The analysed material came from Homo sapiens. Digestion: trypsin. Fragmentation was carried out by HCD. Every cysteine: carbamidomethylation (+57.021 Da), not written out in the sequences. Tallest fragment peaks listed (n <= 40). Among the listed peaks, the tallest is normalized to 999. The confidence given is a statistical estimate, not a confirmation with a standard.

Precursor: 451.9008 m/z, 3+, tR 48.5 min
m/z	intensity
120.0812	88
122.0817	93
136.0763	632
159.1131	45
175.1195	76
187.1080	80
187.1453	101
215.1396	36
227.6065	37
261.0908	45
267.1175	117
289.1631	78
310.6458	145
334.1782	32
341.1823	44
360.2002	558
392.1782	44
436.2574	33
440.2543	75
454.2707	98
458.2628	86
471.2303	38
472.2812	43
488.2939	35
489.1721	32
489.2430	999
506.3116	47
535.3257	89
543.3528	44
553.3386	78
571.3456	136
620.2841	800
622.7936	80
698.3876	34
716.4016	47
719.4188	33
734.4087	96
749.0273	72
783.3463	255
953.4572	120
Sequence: VSTLGLYMEANR
Match probability: 0.99
PTMs: none
Chemical formula: C58H96N16O19S
Calculated mass: 1352.6758 Da
Explained intensity: 83%
Backbone bonds with an ion: 9 of 11
Source protein: Translation initiation factor eIF2B subunit gamma (EIF2B3, Q9NR50)
Residues: 313-324
Protein's organism: Homo sapiens
Neutral mass: 1352.681 Da
Explained peaks: 175.1195 y1, 289.1631 y2, 360.2002 y3, 489.2430 y4, 620.2841 y5, 310.6458 y5^2, 783.3463 y6, 392.1782 y6^2, 953.4572 y8, 187.1080 b2, 458.2628 b5, 571.3456 b6, 734.4087 b7, 471.2303 y4-H2O, 440.2543 b5-H2O, 553.3386 b6-H2O, 716.4016 b7-H2O, 159.1131 a2, 543.3528 a6, 187.1453 int. TL-CO, 215.1396 int. TL, 261.0908 int. ME, 334.1782 int. GLY, 136.0763 imm Y